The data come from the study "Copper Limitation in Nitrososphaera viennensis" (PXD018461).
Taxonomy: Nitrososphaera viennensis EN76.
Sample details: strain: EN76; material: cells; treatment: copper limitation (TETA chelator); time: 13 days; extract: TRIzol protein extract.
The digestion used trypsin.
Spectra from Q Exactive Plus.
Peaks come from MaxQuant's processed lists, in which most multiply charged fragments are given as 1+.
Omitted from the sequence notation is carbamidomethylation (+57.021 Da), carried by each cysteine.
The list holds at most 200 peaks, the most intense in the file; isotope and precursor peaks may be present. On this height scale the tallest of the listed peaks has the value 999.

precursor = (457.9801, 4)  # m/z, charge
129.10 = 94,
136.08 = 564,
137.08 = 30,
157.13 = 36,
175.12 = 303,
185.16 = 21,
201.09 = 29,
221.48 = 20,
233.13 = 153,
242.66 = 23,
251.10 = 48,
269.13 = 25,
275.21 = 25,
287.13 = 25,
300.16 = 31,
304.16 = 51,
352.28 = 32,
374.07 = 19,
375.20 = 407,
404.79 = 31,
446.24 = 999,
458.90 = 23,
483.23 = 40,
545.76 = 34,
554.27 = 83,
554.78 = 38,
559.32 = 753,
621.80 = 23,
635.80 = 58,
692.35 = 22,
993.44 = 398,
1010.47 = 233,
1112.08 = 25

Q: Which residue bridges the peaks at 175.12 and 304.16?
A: The gap equals 129.04 and corresponds to glutamate (E), which has a residue mass of 129.04.

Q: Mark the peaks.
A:
y1 +R	175.12
y2 +E	304.16
y3 +A	375.20
y4 +A	446.24
y5 +L	559.32
b8	1010.47
b9^2 +P	554.27
b10^2 +Y	635.80
y2-NH3	287.13
b8-NH3	993.44
b9-NH3^2	545.76
a2	251.10
internal AE	201.09
immonium Y	136.08
immonium Y M+1	137.08

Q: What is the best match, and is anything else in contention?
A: DYRDKFANPYLAAER
Estimated probability: 99%

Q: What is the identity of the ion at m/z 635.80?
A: m/z 635.80 is due to b10^2, that is, the first 10 residues (DYRDKFANPY), charge 2+.

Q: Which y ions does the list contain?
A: y1, y2, y3, y4 and y5.

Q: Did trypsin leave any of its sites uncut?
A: Number missed: 2, directly after R3 and K5.

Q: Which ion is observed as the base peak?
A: The ion at m/z 446.24 is y4, corresponding to the last 4 residues (AAER), charge 1+.